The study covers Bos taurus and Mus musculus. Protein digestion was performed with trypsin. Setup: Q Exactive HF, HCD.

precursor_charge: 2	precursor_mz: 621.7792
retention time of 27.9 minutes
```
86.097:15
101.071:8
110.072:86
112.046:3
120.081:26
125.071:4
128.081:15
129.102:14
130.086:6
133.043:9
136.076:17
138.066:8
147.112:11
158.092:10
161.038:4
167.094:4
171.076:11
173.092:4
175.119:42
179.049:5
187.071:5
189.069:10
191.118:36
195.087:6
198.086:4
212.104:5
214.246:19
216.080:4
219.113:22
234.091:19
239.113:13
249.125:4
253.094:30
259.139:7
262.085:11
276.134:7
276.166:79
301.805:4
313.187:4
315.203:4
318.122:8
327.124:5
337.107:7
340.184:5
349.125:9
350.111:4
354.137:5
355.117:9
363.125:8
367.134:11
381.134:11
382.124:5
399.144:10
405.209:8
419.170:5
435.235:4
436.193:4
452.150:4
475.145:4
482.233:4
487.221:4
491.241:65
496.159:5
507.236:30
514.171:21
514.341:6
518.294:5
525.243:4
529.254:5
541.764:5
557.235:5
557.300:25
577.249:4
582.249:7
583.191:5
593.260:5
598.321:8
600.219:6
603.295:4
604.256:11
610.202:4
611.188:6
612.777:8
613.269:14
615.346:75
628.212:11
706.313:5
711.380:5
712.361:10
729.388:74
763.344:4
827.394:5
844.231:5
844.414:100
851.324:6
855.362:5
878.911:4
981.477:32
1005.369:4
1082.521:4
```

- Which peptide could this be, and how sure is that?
  C[+57.0215]THDNPLETR
Chance of being right: 99%
Runners-up: none

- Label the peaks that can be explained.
  m/z 86.097: Imm-L/I
m/z 110.072: Imm-H
m/z 133.043: a1
m/z 158.092: y1-17
m/z 175.119: y1
m/z 212.104: internal-NP
m/z 234.091: a2
m/z 239.113: internal-TH
m/z 253.094: internal-HD
m/z 259.139: y2-17
m/z 262.085: b2
m/z 276.166: y2
m/z 340.184: internal-PLE
m/z 354.137: internal-THD
m/z 367.134: internal-HDN
m/z 381.134: b3-18
m/z 399.144: b3
m/z 405.209: y3
m/z 482.233: y8-18^2
m/z 491.241: y8^2
m/z 496.159: b4-18
m/z 514.171: b4
m/z 518.294: y4
m/z 541.764: y9^2
m/z 598.321: y5-17
m/z 600.219: a5
m/z 610.202: b5-18
m/z 611.188: b5-17
m/z 612.777: p-18^2
m/z 613.269: p-17^2
m/z 615.346: y5
m/z 628.212: b5
m/z 711.380: y6-18
m/z 712.361: y6-17
m/z 729.388: y6
m/z 827.394: y7-17
m/z 844.414: y7
m/z 981.477: y8
m/z 1082.521: y9